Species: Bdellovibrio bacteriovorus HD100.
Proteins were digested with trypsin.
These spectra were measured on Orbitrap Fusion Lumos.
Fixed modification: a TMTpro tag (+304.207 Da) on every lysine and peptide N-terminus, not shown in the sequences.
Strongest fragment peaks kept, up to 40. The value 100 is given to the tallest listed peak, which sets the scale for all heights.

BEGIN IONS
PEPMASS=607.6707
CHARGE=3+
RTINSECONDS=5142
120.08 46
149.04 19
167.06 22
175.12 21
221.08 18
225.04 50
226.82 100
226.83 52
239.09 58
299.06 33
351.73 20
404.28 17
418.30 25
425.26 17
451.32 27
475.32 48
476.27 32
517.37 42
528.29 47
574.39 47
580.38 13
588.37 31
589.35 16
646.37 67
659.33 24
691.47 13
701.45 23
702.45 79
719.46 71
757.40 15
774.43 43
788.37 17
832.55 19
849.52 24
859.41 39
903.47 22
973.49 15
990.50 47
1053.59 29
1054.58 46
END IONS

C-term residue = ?
Residue: arginine (R).

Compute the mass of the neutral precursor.
First m/z − 1.00728, then × 3: 1819.990 Da.

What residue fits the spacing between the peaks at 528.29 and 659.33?
Gap 131.04: methionine (M), residue mass 131.04.

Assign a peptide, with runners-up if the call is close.
AVVQFLAEMPGQAR (confidence 98%)

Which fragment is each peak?
175.12 y_1
528.29 y_5
659.33 y_6
788.37 y_7
859.41 y_8
475.32 b_2
574.39 b_3
702.45 b_4
849.52 b_5
120.08 imm F
Probably co-isolated: LTSLLSEQGIMVAR [z=3] - y_4 476.27, y_5 589.35, y_6 646.37, b_4 719.46, y_7 774.43, b_5 832.55, y_8 903.47, y_9 990.50